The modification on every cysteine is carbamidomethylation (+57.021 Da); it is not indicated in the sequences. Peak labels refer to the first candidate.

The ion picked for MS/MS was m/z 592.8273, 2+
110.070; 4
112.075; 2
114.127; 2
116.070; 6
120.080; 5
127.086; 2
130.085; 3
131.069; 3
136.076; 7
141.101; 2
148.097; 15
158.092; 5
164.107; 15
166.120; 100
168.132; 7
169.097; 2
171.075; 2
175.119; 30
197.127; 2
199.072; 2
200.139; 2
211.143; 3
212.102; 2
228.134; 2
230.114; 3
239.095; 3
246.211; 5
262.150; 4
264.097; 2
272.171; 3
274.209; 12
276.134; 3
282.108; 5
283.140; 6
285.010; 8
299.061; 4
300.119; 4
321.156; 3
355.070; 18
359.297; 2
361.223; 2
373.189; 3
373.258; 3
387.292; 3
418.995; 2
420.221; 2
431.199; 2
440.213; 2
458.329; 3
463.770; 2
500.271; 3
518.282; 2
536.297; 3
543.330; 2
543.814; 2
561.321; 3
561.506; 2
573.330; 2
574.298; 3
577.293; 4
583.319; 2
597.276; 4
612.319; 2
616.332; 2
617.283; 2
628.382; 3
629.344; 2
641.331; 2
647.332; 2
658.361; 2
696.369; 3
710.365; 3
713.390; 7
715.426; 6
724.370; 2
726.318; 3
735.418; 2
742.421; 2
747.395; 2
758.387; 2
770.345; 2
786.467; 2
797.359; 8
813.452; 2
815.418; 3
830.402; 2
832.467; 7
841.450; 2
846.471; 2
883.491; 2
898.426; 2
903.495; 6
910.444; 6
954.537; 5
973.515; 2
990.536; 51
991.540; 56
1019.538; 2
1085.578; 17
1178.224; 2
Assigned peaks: 158.092 y1-NH3 | 175.119 y1 | 373.189 b4 | 373.258 y3 | 616.332 y5 | 696.369 y6-NH3 | 713.390 y6 | 883.491 y8 | 954.537 y9 | 1085.578 y10
Peptide call: [Dimethyl]-AMAAVPQDVVR
P(correct): 40%
Precursor neutral mass: 1183.640 Da

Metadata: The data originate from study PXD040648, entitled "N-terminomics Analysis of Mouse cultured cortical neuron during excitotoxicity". Origin (species): Mus musculus. The sample: strain: C57BL/6; material: primary cortical neurons (embryonic, 7 days in vitro); medium: neurobasal medium with B27; extract: N-terminal peptide enrichment (TAILS); fraction: fraction 1. Digested with trypsin. Instrument and fragmentation method: LTQ Orbitrap, HCD.